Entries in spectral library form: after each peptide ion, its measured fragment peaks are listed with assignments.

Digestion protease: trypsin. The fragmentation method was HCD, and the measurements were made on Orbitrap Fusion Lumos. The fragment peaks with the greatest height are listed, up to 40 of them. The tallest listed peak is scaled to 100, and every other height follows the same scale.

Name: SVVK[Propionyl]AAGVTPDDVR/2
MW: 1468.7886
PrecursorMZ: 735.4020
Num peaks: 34
135.980 7
140.107 36
155.377 7
159.112 10 a(2)
175.119 15 y(1)
181.586 8
181.594 15
187.108 25 b(2)
251.424 7
256.166 11 internal-K[Propionyl]A
256.856 7
274.187 55 y(2)
284.197 21 internal-VK[Propionyl]
327.202 12 internal-K[Propionyl]AA
359.239 12
365.749 9
368.962 8
393.594 12
428.252 9
435.445 10
470.297 13 b(4)
517.274 23
541.333 10 b(5)
570.134 9
601.295 33 y(5)
616.341 97
642.321 64
702.341 38 y(6)
801.412 14 y(7)
858.430 83 y(8)
929.468 95 y(9)
945.455 10
1000.505 100 y(10)
1184.625 31 y(11)
Confidence in the match: highly likely, 90%